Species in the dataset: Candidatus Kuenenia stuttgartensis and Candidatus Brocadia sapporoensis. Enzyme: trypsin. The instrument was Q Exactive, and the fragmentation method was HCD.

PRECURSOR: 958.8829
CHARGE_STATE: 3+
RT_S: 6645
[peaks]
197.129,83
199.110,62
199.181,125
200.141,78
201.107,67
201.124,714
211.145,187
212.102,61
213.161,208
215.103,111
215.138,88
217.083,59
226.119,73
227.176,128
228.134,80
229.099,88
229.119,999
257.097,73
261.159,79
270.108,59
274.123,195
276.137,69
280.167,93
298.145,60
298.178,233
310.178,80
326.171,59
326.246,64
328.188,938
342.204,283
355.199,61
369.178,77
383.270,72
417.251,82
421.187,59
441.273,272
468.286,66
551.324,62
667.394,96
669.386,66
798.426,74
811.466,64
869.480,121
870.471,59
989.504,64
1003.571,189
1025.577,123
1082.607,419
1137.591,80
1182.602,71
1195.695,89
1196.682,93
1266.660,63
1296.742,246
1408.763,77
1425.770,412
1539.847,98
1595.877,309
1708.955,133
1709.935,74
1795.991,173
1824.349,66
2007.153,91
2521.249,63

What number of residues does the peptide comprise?
The peptide is 27 residues long.

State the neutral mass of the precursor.
Neutral mass: 2873.627 Da; formula: (m/z − 1.00728) × 3.

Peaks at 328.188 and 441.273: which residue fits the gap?
The residue mass of leucine or isoleucine (L/I) is 113.084, which matches the gap of 113.085.

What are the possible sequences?
DLVLLDVTPLSLGIETLGGVTTHLIER
Match probability: 0.99

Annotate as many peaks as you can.
b2+ = 229.12 | b3+ = 328.19 | a2+ = 201.12 | y10+ = 1082.61 | y13+ = 1425.77 | y15+ = 1595.88 | int LLD = 342.20 | b4+ = 441.27 | y12+ = 1296.74 | int VTP = 298.18 | int LV = 213.16 | y19++ = 1003.57 | int PL = 211.15 | y17+ = 1795.99 | y16+ = 1708.96 | int LL = 227.18 | int LL-CO = 199.18 | y9+ = 1025.58 | y7+ = 869.48 | int DV = 215.10 | y5+ = 667.39 | int VTP-H2O = 280.17 | y11+ = 1195.70 | int TL = 215.14 | int TL-H2O = 197.13 | y3+ = 417.25 | int LGG = 228.13 | b3-H2O+ = 310.18 | y13-NH3+ = 1408.76 | y15++ = 798.43 | int PLSLG = 468.29 | b6+ = 669.39 | int LVL = 326.25 | int TP = 199.11

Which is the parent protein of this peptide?
Chaperone protein DnaK (hsp70, Q1Q6N6, Kuenenia stuttgartiensis), residues 364 to 390.

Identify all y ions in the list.
y3, y5, y7, y9, y10, y11, y12, y13, y15, y16, y17 and y19.